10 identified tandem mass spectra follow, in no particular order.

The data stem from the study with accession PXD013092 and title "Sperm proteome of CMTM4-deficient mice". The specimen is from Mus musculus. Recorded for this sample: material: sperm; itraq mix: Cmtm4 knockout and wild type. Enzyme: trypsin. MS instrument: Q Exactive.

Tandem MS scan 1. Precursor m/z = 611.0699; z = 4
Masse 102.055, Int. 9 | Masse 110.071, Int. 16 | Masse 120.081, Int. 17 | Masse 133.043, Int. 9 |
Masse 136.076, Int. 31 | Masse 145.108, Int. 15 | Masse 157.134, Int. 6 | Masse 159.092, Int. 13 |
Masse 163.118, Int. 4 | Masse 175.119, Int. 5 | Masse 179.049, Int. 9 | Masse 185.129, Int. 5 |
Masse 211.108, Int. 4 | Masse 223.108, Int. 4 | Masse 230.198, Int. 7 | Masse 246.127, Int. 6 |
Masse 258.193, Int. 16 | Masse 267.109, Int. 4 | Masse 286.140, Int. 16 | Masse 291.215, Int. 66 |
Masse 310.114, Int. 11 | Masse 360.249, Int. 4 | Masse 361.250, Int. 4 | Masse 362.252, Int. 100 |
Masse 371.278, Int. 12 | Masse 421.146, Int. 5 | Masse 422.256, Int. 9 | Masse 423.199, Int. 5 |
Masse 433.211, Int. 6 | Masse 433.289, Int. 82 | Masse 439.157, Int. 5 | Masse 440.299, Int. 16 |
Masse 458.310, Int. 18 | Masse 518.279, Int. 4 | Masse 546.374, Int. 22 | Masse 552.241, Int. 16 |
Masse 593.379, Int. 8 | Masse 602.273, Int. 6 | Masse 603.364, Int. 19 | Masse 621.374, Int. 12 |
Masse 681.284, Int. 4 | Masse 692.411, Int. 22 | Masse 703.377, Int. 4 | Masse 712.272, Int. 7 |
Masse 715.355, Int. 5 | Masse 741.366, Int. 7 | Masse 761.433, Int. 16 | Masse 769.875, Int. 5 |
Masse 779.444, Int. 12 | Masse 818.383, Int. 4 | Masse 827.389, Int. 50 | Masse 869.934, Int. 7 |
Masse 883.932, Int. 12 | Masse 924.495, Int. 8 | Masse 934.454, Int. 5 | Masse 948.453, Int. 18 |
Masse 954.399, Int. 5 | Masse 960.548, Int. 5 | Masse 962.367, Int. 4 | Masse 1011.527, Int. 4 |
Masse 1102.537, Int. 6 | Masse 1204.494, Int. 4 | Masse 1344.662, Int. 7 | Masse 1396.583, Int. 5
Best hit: [iTRAQ4plex]-LLSYASYC[Carbamidomethyl]IEHGDLELAAK[iTRAQ4plex], 99%
Elemental formula: C104[13C]6H173N25[15N]2O33S
Intensity explained: 80%
Species: Mus musculus
Explained peaks:
102.06	immonium E
110.07	immonium H
133.04	immonium C(cam)
136.08	immonium Y
145.11	intact tag
157.13	internal LA-CO
185.13	internal LA
230.20	a1
258.19	b1
267.11	internal EH
286.14	internal GDL
291.22	y1
310.11	internal HGD
362.25	y2
371.28	b2
423.20	internal HGDL
433.29	y3
439.16	internal EHGD
440.30	b3-H2O
458.31	b3
546.37	y4
593.38	a4
603.36	b4-H2O
621.37	b4
692.41	b5
741.37	b11++
761.43	b6-H2O
769.88	b12++
779.44	b6
818.38	b13-H2O++
827.39	b13++
883.93	b14++
924.50	b7-H2O
948.45	b15++
960.55	y8
1102.54	b8
1344.66	b10

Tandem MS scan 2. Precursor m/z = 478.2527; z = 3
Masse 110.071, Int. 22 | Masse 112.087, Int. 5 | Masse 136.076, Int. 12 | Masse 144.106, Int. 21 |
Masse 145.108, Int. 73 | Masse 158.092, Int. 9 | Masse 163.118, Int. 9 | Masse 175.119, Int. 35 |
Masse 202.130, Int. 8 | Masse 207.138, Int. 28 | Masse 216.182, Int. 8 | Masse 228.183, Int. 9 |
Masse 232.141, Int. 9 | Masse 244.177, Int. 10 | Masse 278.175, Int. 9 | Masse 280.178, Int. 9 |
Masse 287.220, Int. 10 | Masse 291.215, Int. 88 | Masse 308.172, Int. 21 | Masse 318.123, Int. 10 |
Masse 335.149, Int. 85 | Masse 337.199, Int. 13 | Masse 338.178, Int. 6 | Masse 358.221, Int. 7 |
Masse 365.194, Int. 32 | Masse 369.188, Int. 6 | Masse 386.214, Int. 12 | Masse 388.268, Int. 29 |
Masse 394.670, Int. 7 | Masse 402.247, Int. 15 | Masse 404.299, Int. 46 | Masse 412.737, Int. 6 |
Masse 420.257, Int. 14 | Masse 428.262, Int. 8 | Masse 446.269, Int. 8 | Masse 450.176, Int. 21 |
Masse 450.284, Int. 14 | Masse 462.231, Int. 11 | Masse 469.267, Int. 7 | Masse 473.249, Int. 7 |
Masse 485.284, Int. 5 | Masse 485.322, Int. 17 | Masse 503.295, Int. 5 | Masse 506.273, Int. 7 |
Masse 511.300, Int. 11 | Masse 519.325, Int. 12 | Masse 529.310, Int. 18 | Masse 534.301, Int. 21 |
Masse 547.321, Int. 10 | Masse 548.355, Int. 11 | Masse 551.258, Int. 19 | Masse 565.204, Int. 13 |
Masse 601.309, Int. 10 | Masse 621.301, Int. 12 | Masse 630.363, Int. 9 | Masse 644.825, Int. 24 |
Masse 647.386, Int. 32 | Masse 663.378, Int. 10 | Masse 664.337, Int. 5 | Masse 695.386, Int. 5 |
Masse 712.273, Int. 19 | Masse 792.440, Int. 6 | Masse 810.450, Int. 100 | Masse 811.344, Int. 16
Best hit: [iTRAQ4plex]-SGPSMSSLRPNR, 90%
Elemental formula: C55[13C]3H101N20[15N]O19S
Intensity explained: 16%
Explained peaks:
112.09	immonium R-NH3
145.11	intact tag
158.09	y1-NH3
175.12	y1
232.14	b1
358.22	a3
369.19	y3-NH3
386.21	b3
473.25	b4
601.31	y11++
621.30	b11-NH3++

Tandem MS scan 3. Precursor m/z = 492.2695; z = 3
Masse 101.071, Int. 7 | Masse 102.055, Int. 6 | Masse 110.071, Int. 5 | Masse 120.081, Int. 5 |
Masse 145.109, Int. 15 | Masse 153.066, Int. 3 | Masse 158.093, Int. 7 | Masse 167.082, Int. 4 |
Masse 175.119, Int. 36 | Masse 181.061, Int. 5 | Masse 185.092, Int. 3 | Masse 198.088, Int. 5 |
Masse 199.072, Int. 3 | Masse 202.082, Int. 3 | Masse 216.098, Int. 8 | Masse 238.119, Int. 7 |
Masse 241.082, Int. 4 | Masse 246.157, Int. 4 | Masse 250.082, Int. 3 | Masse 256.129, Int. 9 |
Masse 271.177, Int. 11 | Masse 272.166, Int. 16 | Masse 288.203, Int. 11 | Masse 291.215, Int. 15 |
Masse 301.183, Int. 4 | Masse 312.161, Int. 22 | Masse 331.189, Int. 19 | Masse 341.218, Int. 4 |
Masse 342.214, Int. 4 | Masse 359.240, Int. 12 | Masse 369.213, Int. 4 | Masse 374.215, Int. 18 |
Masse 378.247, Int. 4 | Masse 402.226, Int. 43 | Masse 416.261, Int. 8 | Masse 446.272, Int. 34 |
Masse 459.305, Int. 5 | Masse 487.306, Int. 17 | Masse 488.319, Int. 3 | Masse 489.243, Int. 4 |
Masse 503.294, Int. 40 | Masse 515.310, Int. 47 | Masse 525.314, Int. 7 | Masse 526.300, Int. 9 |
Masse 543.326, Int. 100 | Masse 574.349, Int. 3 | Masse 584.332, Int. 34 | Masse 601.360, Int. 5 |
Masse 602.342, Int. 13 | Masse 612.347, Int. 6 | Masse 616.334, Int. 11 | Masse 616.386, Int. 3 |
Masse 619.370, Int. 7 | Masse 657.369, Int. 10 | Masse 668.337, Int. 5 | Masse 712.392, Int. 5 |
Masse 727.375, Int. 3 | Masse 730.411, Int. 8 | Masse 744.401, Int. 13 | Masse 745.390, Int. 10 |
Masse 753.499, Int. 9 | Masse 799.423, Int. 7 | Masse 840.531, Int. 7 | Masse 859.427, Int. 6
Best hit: [iTRAQ4plex]-TQLEENISQLR, 99%
Elemental formula: C59[13C]3H107N18[15N]O22
Intensity explained: 24%
Species: Mus musculus
Explained peaks:
101.07	immonium Q
102.06	immonium E
145.11	intact tag
158.09	y1-NH3
175.12	y1
246.16	b1
271.18	y2-NH3
288.20	y2
374.22	b2
416.26	y3
459.31	a3
503.29	y4
727.38	b5-H2O
745.39	b5
859.43	b6
Another precursor seems to contribute: [iTRAQ4plex]-WALSQSNPSALR, charge 3, m/z 491.94; its peaks: y3 359.24, b2 402.23, y4 446.27, b3 515.31, y5 543.33, b4 602.34, y6 657.37, y7 744.40

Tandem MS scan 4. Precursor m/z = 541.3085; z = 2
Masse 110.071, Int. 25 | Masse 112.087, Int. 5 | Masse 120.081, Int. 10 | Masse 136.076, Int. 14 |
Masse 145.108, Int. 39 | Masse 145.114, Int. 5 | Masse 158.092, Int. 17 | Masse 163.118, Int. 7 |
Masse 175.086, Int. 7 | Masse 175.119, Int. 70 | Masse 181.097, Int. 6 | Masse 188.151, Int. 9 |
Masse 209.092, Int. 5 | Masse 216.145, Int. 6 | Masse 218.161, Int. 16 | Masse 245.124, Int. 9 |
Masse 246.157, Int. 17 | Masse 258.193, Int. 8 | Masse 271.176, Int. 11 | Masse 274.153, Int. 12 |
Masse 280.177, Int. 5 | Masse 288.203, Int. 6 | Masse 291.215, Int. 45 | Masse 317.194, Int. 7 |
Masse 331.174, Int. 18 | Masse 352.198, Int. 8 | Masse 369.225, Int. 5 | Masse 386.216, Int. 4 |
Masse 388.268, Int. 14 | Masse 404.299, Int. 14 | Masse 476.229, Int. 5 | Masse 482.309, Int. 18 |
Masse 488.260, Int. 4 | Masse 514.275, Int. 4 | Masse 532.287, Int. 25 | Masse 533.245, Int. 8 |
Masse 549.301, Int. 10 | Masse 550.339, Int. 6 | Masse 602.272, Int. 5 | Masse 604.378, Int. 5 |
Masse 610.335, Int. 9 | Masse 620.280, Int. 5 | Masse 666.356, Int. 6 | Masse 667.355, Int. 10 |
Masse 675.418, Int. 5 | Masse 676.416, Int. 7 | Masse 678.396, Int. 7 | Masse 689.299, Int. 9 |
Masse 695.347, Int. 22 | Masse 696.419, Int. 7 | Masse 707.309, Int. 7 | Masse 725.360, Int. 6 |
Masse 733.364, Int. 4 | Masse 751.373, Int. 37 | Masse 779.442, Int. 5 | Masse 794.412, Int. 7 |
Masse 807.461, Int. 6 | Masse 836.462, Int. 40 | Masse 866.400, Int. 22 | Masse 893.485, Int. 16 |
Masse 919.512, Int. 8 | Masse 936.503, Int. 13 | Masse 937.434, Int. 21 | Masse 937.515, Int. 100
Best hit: [iTRAQ4plex]-TGTQYVLR, 99%
Elemental formula: C45[13C]3H80N13[15N]O14
Intensity explained: 36%
Species: Mus musculus
Explained peaks:
112.09	immonium R-NH3
136.08	immonium Y
145.11	intact tag
158.09	y1-NH3
175.12	y1
218.16	a1
246.16	b1
271.18	y2-NH3
288.20	y2
386.22	b3-H2O
514.28	b4-H2O
532.29	b4
550.34	y4
667.36	a5
678.40	y5
695.35	b5
779.44	y6
794.41	b6
836.46	y7

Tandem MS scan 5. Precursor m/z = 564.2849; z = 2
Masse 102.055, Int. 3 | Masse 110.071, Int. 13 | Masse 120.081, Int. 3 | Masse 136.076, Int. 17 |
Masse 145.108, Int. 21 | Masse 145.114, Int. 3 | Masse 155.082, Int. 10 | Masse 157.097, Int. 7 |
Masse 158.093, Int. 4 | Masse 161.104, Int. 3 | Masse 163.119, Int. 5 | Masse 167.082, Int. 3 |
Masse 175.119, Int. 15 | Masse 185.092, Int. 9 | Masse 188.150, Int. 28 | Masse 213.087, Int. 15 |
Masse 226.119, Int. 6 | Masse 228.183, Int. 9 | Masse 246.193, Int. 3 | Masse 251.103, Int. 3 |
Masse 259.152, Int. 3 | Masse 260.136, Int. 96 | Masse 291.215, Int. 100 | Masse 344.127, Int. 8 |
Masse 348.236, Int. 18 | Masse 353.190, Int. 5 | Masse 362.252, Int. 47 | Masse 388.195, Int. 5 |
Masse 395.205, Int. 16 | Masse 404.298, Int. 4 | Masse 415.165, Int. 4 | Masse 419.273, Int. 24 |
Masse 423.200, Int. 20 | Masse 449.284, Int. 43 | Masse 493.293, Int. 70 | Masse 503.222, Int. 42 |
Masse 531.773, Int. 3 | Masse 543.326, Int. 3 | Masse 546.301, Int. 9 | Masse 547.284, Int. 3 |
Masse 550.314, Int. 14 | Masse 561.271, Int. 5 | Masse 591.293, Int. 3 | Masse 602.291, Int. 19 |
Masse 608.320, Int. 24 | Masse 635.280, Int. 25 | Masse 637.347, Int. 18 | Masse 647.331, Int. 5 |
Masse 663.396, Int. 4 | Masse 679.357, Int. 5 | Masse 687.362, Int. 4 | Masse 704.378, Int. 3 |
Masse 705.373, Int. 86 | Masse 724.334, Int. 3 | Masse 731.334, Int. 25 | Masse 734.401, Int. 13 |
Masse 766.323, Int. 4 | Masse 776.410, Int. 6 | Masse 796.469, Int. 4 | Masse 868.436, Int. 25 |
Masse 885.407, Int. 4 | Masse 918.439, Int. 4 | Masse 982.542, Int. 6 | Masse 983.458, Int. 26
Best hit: [iTRAQ4plex]-DYPDMAK[iTRAQ4plex], 99%
Elemental formula: C44[13C]6H78N10[15N]2O15S
Intensity explained: 58%
Species: Mus musculus
Explained peaks:
136.08	immonium Y
145.11	intact tag
185.09	internal PD-CO
213.09	internal PD
260.14	b1
291.22	y1
344.13	internal PDM
353.19	y5++
362.25	y2
395.21	a2
415.17	internal PDMA
423.20	b2
493.29	y3
591.29	y4-NH3
608.32	y4
635.28	b4
687.36	y5-H2O
705.37	y5
766.32	b5
868.44	y6

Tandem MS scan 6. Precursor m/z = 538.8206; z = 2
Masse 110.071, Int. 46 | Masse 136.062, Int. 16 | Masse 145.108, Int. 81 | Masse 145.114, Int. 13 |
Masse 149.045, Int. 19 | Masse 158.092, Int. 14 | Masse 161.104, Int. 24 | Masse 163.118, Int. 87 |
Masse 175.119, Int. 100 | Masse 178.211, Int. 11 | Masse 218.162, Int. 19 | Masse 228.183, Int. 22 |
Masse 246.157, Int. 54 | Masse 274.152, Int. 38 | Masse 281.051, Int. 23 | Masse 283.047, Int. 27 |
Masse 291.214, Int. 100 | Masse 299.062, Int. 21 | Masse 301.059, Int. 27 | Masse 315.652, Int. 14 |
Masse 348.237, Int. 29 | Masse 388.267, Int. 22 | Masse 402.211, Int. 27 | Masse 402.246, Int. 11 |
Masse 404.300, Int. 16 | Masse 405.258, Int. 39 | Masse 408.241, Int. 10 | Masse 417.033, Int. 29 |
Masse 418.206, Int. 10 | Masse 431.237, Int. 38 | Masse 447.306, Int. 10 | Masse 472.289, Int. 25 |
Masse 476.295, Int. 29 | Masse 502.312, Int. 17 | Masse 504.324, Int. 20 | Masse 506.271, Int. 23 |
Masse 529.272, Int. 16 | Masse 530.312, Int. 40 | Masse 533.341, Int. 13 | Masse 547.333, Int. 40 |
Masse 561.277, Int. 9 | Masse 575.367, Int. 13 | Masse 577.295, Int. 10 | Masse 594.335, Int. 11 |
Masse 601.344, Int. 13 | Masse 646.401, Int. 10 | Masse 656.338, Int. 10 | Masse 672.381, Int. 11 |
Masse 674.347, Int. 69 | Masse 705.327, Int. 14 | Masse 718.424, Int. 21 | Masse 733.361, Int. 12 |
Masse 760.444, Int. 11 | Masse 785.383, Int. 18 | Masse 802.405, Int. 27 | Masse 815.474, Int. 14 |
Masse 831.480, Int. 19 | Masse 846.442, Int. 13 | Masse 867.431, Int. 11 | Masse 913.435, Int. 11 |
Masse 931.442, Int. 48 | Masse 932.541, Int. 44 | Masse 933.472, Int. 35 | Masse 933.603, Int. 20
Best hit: [iTRAQ4plex]-TANVAANK[iTRAQ4plex], 99%
Elemental formula: C40[13C]6H81N13[15N]2O14
Intensity explained: 27%
Species: Mus musculus
Explained peaks:
145.11	intact tag
218.16	a1
246.16	b1
291.21	y1
405.26	y2
431.24	b3
476.30	y3
547.33	y4
601.34	b5
646.40	y5
672.38	b6
760.44	y6
831.48	y7

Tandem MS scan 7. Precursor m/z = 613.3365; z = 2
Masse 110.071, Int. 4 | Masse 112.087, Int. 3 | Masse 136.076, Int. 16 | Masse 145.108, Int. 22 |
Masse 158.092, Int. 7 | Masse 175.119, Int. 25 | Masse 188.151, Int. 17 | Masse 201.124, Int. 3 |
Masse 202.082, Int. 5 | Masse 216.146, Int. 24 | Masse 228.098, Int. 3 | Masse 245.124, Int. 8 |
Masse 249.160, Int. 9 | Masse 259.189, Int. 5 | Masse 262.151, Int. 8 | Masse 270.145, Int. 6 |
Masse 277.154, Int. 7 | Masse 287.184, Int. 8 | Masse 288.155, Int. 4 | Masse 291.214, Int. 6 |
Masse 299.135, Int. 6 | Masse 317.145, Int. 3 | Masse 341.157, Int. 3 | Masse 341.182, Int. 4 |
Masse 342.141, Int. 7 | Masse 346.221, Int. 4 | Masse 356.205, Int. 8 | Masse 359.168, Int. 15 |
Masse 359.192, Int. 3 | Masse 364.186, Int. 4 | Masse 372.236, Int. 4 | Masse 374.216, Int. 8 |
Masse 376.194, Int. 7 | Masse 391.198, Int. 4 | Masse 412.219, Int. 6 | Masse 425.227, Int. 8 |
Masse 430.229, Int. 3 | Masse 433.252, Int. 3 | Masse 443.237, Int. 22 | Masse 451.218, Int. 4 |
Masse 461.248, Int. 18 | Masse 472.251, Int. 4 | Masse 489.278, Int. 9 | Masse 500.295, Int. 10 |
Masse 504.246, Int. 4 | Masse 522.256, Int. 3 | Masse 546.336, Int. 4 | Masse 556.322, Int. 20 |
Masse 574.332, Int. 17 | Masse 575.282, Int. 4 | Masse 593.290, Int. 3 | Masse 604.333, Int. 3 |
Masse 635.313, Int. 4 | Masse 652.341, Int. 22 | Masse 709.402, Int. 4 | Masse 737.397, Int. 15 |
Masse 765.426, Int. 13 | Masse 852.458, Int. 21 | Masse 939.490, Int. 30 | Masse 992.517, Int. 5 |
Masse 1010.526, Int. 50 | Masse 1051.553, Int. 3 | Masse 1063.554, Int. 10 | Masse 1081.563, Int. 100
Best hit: [iTRAQ4plex]-AASSIYINSR, 99%
Elemental formula: C50[13C]3H88N15[15N]O17
Intensity explained: 73%
Species: Mus musculus
Explained peaks:
112.09	immonium R-NH3
136.08	immonium Y
145.11	intact tag
158.09	y1-NH3
175.12	y1
188.15	a1
201.12	internal SI
202.08	internal NS
216.15	b1
245.12	y2-NH3
249.16	internal IY-CO
259.19	a2
262.15	y2
270.15	internal SSI-H2O
277.15	internal IY
287.18	b2
288.16	internal SSI
346.22	a3
356.21	b3-H2O
359.17	y3-NH3
359.19	internal ASSI
364.19	internal SIY
374.22	b3
376.19	y3
391.20	internal YIN
433.25	a4
443.24	b4-H2O
451.22	internal SSIY
461.25	b4
472.25	y4-NH3
489.28	y4
546.34	a5
556.32	b5-H2O
574.33	b5
604.33	parent-H2O++
635.31	y5-NH3
652.34	y5
709.40	a6
737.40	b6
765.43	y6
852.46	y7
939.49	y8
992.52	y9-H2O
1010.53	y9
1051.55	b9

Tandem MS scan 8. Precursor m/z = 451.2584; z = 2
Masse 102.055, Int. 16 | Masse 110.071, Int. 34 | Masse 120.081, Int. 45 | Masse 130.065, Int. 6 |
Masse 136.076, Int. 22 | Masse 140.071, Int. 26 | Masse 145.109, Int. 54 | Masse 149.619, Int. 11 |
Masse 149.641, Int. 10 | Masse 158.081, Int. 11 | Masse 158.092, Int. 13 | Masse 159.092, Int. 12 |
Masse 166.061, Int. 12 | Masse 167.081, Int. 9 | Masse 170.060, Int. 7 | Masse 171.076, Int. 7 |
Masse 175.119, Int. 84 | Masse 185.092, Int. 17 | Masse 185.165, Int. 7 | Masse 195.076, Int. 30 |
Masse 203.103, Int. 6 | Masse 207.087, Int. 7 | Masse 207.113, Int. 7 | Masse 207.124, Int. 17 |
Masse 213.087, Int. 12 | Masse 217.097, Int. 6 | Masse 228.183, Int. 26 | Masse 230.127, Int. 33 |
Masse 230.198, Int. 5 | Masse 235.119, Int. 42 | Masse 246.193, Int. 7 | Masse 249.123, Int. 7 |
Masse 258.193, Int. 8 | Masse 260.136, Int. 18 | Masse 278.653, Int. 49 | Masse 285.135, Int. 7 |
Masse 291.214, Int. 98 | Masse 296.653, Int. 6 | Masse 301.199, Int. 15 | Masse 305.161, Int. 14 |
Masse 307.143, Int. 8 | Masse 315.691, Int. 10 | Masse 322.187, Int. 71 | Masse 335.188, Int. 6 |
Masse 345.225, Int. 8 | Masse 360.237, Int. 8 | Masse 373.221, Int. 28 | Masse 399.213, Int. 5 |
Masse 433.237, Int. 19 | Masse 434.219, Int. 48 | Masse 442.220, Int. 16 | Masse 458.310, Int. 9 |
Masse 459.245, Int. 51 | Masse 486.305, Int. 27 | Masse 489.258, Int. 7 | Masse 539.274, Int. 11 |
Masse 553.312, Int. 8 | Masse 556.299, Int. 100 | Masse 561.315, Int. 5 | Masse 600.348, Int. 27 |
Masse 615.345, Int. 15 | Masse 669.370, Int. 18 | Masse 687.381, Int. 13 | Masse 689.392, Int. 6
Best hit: [iTRAQ4plex]-DLLNSVP, 90%
Elemental formula: C37[13C]3H68N9[15N]O13
Intensity explained: 15%
Species: Mus musculus
Explained peaks:
145.11	intact tag
260.14	b1
345.23	a2
373.22	b2
458.31	a3
486.31	b3
600.35	b4
669.37	b5-H2O
687.38	b5

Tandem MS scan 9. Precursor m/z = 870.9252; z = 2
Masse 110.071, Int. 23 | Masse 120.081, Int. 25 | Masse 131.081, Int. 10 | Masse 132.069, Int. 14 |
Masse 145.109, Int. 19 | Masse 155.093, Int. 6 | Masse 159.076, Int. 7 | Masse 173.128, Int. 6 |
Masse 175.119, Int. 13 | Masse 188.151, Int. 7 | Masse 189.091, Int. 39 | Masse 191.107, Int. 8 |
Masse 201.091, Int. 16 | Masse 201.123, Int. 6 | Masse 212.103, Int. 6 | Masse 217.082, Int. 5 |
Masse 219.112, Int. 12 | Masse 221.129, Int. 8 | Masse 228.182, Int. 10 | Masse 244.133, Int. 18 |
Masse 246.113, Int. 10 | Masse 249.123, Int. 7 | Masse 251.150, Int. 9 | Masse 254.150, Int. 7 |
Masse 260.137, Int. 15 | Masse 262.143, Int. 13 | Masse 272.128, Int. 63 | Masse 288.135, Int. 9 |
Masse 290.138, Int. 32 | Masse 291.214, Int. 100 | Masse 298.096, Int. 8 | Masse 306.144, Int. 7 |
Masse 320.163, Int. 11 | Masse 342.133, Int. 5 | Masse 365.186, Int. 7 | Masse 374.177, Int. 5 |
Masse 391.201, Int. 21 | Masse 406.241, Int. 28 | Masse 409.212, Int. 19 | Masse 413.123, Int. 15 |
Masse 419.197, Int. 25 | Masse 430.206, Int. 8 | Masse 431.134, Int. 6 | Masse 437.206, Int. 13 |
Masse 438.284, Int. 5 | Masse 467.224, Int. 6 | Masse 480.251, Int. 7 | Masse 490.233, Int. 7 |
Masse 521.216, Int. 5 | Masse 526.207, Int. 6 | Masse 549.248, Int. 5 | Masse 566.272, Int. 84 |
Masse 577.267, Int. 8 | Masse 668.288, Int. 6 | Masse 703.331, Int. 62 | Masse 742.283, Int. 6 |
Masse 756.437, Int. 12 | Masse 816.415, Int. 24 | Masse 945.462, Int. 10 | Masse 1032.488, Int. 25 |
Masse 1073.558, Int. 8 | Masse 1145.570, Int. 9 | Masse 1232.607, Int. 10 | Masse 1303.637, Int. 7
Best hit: [iTRAQ4plex]-DTC[Carbamidomethyl]FSTEGPNLVTR, 90%
Elemental formula: C70[13C]3H117N20[15N]O26S
Intensity explained: 10%
Species: Mus musculus
Explained peaks:
120.08	immonium F
145.11	intact tag
175.12	y1
260.14	b1
521.22	b3
668.29	b4
756.44	y7
1073.56	y10

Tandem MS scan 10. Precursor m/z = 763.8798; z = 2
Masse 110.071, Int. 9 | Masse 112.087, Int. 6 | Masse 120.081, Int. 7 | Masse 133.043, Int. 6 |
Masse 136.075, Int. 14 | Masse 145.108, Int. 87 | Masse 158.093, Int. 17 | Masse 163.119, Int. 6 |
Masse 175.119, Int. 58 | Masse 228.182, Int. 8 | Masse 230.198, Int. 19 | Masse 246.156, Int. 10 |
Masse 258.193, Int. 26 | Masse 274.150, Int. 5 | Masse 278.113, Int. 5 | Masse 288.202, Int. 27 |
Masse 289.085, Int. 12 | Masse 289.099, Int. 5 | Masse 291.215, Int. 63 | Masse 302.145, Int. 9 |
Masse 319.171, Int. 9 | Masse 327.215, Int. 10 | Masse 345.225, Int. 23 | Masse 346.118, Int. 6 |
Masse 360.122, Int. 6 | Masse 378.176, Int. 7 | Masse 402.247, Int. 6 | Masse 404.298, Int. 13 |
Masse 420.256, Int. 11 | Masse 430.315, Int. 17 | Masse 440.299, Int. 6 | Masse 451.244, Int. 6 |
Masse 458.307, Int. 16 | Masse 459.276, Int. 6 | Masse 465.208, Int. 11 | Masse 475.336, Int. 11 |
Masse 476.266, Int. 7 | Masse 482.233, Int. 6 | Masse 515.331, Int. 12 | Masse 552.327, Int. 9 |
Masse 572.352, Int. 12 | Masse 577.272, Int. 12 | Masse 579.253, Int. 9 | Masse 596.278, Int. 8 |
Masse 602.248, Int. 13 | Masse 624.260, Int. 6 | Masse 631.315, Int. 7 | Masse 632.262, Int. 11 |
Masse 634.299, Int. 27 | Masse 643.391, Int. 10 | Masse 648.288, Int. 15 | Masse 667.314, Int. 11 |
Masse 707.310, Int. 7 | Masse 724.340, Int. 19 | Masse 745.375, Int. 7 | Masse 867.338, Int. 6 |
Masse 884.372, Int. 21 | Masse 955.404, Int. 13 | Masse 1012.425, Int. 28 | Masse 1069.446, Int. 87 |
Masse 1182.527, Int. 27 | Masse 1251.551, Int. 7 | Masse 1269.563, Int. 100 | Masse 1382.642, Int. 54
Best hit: [iTRAQ4plex]-ISLGGAC[Carbamidomethyl]GAGGYGSR, 99%
Elemental formula: C60[13C]3H103N20[15N]O21S
Intensity explained: 65%
Species: Mus musculus
Explained peaks:
112.09	immonium R-NH3
133.04	immonium C(cam)
136.08	immonium Y
145.11	intact tag
158.09	y1-NH3
175.12	y1
230.20	a1
258.19	b1
278.11	internal GGY
302.15	y3-NH3
319.17	y3
327.22	b2-H2O
345.23	b2
346.12	internal GGAC[Carbamidomethyl]
430.32	a3
440.30	b3-H2O
458.31	b3
465.21	y4-NH3
482.23	y4
515.33	b4
572.35	b5
579.25	y6-NH3
596.28	y6
643.39	b6
667.31	y7
707.31	y8-NH3
724.34	y8
867.34	y9-NH3
884.37	y9
955.40	y10
1012.43	y11
1069.45	y12
1182.53	y13
1251.55	y14-H2O
1269.56	y14